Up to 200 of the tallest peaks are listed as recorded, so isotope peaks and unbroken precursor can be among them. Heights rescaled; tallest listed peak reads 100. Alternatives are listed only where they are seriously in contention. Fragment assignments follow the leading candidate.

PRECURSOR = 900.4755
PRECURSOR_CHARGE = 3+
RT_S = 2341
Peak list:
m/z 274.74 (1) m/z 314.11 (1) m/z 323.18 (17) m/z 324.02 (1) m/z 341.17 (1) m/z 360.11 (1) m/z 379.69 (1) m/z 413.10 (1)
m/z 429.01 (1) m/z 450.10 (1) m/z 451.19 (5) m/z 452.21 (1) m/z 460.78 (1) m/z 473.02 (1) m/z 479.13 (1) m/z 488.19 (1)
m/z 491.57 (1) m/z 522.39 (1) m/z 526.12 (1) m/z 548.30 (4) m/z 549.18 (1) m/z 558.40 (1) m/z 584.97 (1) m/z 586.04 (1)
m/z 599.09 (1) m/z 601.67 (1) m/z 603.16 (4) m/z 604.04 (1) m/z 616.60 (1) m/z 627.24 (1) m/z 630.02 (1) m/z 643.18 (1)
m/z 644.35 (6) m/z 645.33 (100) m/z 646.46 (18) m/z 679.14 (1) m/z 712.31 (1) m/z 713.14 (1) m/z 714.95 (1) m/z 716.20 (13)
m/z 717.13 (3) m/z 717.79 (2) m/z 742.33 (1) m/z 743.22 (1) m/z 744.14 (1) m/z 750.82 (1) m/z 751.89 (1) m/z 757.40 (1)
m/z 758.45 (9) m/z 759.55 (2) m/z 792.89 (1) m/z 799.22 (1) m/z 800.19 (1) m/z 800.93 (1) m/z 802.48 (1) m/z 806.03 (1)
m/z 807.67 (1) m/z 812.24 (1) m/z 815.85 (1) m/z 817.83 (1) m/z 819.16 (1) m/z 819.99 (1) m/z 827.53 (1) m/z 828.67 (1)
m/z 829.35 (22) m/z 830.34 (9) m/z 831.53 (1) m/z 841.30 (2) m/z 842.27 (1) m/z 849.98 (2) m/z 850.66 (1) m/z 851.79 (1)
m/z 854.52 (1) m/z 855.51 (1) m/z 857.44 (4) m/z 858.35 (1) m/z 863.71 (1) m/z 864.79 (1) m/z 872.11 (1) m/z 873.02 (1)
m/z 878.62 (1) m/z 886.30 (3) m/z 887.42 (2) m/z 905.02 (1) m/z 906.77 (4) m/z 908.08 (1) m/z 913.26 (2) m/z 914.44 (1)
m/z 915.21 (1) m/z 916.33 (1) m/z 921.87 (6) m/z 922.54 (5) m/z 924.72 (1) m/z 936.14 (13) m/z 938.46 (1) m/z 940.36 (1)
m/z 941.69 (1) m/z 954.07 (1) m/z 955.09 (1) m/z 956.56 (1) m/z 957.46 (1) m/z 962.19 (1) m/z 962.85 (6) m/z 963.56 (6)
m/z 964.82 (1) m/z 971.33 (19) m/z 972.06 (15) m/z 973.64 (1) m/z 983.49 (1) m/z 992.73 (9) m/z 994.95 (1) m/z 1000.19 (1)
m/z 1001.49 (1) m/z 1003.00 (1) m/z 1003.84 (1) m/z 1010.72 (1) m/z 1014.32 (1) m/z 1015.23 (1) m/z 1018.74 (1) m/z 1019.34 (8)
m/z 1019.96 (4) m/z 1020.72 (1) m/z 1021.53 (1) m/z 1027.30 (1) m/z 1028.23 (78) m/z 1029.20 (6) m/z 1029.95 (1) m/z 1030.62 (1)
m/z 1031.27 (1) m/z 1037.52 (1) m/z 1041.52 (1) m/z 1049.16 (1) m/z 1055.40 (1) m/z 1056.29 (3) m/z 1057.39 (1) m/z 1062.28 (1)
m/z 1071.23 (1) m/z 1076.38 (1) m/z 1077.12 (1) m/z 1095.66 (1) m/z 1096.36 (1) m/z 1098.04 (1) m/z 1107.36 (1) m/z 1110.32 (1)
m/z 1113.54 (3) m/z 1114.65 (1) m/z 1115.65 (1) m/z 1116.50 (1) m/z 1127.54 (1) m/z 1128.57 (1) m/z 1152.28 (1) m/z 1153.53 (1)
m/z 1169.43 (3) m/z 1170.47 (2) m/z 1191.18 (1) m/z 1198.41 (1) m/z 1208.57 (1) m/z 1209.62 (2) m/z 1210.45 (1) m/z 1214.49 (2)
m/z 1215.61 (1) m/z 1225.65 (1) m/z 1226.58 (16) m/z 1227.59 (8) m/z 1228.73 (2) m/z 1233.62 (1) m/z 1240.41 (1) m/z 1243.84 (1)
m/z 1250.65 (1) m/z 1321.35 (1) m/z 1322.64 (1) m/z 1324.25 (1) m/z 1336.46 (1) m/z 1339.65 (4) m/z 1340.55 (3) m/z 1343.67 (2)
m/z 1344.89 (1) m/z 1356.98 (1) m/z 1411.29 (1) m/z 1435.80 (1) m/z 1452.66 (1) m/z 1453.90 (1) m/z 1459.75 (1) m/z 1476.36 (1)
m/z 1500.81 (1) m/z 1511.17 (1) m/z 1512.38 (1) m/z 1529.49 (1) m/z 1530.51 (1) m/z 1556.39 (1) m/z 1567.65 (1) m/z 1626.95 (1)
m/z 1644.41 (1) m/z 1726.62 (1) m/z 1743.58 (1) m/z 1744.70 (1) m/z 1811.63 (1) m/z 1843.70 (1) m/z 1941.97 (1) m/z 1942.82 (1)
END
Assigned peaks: [(645.33, "y3+"), (1028.23, "b19++"), (829.35, "b7+"), (971.33, "b18++"), (646.46, "y3+ isotope"), (323.18, "y3++"), (716.20, "b6+"), (936.14, "y15++"), (758.45, "y4+"), (992.73, "y16++"), (830.34, "b7+ isotope"), (1019.34, "b19-H2O++ or b19-NH3++"), (921.87, "b17++"), (451.19, "y1+"), (603.16, "b5+"), (548.30, "y2+"), (1339.65, "y10-NH3+"), (857.44, "y5+"), (886.30, "b8+"), (717.13, "b6+ isotope"), (1340.55, "y10-NH3+ isotope"), (759.55, "y4+ isotope"), (887.42, "b8+ isotope"), (858.35, "y5+ isotope"), (452.21, "y1+ isotope"), (549.18, "y2+ isotope"), (604.04, "b5+ isotope")]
ID: [+42.0106]-SNPFDLLGNDVEDADVVVLPPK[+304.2054] [99%]
Formula: C114[13C]7H191N28[15N]O40
Calculated monoisotopic mass: 2698.4008 Da
Precursor error: +1.4 ppm
Intensity explained: 65%
Backbone bonds with an ion: 9 of 21
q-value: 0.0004
Source protein: Suppressor protein STM1 (STM1, P39015)
Protein positions: 2-23
Taxon: Saccharomyces cerevisiae
Precursor neutral mass: 2698.405 Da
Residues the ladder does not order: S1-D5, N9-V17

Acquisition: Biological source: Saccharomyces cerevisiae. Digestion was done with trypsin. The fragmentation method was CID. Expect fragment mass errors of up to 0.5 m/z.